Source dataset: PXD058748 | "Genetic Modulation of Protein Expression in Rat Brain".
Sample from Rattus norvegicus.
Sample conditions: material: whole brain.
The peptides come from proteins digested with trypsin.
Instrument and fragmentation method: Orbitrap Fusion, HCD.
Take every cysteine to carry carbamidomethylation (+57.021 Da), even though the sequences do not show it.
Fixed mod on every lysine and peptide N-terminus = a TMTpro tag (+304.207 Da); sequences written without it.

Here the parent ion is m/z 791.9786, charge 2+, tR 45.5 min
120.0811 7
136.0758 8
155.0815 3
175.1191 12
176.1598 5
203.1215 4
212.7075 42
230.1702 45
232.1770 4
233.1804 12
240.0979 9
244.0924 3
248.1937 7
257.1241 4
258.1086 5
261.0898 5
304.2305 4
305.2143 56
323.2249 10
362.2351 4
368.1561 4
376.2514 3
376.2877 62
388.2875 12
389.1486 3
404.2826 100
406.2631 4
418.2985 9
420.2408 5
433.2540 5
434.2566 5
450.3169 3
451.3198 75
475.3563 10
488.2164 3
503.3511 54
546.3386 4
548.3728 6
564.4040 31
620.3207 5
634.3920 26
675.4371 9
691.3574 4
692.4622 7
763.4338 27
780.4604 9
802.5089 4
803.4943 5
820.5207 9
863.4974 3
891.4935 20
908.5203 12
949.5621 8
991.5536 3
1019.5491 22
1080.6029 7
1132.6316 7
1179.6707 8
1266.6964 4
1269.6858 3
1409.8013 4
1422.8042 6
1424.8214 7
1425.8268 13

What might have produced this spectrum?
1) VVMEQQLK (firm, 99%)

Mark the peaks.
int EQ-H2O (240.0979) | int QQ (257.1241) | int EQ (258.1086) | int ME (261.0898) | tag ion (305.2143) | a(1) (376.2877) | int MEQ (389.1486) | b(1) (404.2826) | y(1) (451.3198) | a(2) (475.3563) | int VMEQ (488.2164) | b(2) (503.3511) | y(2) (564.4040) | b(3) (634.3920) | y(3)-NH3 (675.4371) | y(3) (692.4622) | b(4) (763.4338) | y(4)-H2O (802.5089) | y(4)-NH3 (803.4943) | y(4) (820.5207) | a(5) (863.4974) | b(5) (891.4935) | y(5) (949.5621) | a(6) (991.5536) | b(6) (1019.5491) | y(6) (1080.6029) | b(7) (1132.6316) | y(7) (1179.6707)